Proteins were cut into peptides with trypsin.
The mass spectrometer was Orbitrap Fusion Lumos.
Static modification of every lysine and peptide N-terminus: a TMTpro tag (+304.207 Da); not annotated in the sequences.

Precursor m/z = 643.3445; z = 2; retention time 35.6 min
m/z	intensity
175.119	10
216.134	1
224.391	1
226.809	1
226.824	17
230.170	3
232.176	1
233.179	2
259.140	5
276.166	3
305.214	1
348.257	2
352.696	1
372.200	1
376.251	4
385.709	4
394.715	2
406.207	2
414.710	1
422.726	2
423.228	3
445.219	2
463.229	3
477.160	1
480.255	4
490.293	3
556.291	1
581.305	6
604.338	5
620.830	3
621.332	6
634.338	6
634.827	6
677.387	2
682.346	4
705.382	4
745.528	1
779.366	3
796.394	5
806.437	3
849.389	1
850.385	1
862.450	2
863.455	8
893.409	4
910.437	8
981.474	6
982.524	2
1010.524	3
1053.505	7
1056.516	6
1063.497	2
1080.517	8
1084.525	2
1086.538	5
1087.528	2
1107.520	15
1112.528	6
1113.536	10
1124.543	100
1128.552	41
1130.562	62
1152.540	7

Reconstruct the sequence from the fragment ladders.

Precursor record: m/z 643.3445 | charge 2+ | neutral mass 1284.674 Da.

In the y series, reading runs from the C-terminus and begins at water plus a proton (19.018):
y1 175.119: +156.101 = R
y2 276.166: +101.047 = T
y3 423.228: +147.062 = F
y4 480.255: +57.027 = G
y5 581.305: +101.050 = T
y6 682.346: +101.041 = T
y7 796.394: +114.048 = N
y8 910.437: +114.043 = N
Subtracting the last y ion from MH+: 375.24 = A with the terminal +304.21

b ions, from the N-terminus, starting at a proton (1.007):
b1 376.251: +375.244 = A with the terminal +304.21
b2 490.293: +114.042 = N
b3 604.338: +114.045 = N
b4 705.382: +101.044 = T
b5 806.437: +101.055 = T
b6 863.455: +57.018 = G
b7 1010.524: +147.069 = F
What is left from the last b ion to MH+ less water: 257.15 = a gap, perhaps R + T

Assigned peptide ANNTTGFTR, theoretical mass 1284.675 Da.

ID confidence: 0.99
Interpreted peaks:
175.119,y1
910.437,y8
863.455,b6
634.827,precursor-17^2
581.305,y5
634.338,precursor-18^2
796.394,y7
259.140,y2-17
604.338,b3
480.255,y4
376.251,b1
893.409,y8-17
705.382,b4
682.346,y6
806.437,b5
1010.524,b7
779.366,y7-17
490.293,b2
423.228,y3
276.166,y2
463.229,y4-17
406.207,y3-17
348.257,a1
677.387,a4
982.524,a7
305.214,cleaved tag